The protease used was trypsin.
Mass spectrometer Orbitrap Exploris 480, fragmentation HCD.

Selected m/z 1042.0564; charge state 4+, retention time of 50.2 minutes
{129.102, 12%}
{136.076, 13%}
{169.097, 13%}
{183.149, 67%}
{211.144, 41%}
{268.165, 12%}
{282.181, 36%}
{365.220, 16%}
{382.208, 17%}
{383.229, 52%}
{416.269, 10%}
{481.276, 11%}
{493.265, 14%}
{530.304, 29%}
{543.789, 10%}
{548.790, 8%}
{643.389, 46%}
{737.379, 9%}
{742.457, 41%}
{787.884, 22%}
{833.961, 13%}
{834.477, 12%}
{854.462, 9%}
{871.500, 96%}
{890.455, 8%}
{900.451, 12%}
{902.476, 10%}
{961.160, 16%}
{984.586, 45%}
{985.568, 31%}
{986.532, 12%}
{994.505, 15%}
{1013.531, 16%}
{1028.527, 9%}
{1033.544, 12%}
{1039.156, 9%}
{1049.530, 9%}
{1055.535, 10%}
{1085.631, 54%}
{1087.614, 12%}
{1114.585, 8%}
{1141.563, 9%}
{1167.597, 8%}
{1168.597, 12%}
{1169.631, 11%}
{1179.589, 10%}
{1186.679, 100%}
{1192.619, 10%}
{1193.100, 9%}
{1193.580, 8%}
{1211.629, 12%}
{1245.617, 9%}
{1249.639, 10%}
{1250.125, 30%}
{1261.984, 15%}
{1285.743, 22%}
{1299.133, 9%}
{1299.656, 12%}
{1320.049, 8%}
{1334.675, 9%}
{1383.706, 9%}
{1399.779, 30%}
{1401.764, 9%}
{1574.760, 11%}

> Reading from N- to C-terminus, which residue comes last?
R = arginine.

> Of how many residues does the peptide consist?
Its length is 38 residues.

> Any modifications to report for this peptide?
The answer is no.

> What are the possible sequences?
PIATPEQYITMLETAKKEGYAYPAVNVTTIEVINGALR (0.99)

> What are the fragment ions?
immonium Y 136.076, internal PA 169.097, a2 183.149, b2 211.144, internal PAV 268.165, b3 282.181, b4-H2O 365.220, internal PAVN 382.208, b4 383.229, internal PAVNV 481.276, y5 530.304, y6 643.389, b7 737.379, y7 742.457, y8 871.500, b8 900.451, y9 984.586, b9 1013.531, y10 1085.631, b10 1114.585, b21 2+ 1168.597, y11 1186.679, b11 1245.617, b22 2+ 1250.125, y12 1285.743, b25 2+ 1383.706, y13 1399.779

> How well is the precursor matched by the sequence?
Calculation gives m/z 1042.0527, hence an error of +3.6 ppm.